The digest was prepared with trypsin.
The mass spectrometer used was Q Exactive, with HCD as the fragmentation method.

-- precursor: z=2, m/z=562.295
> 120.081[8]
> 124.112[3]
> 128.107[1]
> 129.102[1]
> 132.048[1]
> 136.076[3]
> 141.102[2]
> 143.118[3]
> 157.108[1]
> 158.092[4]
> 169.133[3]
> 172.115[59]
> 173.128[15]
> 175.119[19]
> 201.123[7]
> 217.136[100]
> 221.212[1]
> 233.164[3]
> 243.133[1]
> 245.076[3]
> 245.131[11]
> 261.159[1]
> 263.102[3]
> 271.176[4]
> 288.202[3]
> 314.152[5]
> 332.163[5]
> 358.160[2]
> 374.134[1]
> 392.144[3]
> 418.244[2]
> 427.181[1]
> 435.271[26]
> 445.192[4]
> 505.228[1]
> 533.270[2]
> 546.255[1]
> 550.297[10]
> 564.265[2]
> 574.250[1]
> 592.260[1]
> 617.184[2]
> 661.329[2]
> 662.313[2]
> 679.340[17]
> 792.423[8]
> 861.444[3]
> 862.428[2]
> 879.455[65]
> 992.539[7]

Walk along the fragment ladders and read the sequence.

The neutral mass of the precursor (m/z 562.295, 2+) is 1122.575 Da.

The y series goes from the C-terminus, and its starting value is water plus a proton (19.018):
y1 175.119: +156.101 = R
y2 288.202: +113.083 = L/I
y3 435.271: +147.069 = F
y4 550.297: +115.026 = D
y5 679.340: +129.043 = E
y6 792.423: +113.083 = L/I
y7 879.455: +87.032 = S
y8 992.539: +113.084 = L/I
The whole peptide (MH+) lies 131.04 above the last y ion, matching M

Here is the b series, read from the N-terminus and starting from a proton (1.007):
b2 245.131: +244.124 = a gap (could be F + P, or L/I + M, in either order)
b3 332.163: +87.032 = S

Match: MISIEDFLR, calculated mass 1122.574 Da. These steps cannot tell L from I.

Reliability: 0.99
Identified fragments: 217.136 a2+, 879.455 y7+, 435.271 y3+, 175.119 y1+, 679.340 y5+, 173.128 IS-CO internal, 245.131 b2+, 550.297 y4+, 120.081 imm F, 792.423 y6+, 992.539 y8+, 201.123 IS internal, 314.152 b3-H2O+, 332.163 b3+, 445.192 SIED internal, 158.092 y1-NH3+, 271.176 y2-NH3+, 392.144 EDF internal, 233.164 FL-CO internal, 861.444 y7-H2O+, 288.202 y2+, 263.102 DF internal, 245.076 ED internal, 418.244 y3-NH3+, 661.329 y5-H2O+, 358.160 IED internal, 533.270 y4-NH3+, 862.428 y7-NH3+, 662.313 y5-NH3+, 157.108 y1-H2O+, 374.134 EDF-H2O internal, 243.133 IE internal, 505.228 IEDF internal, 261.159 FL internal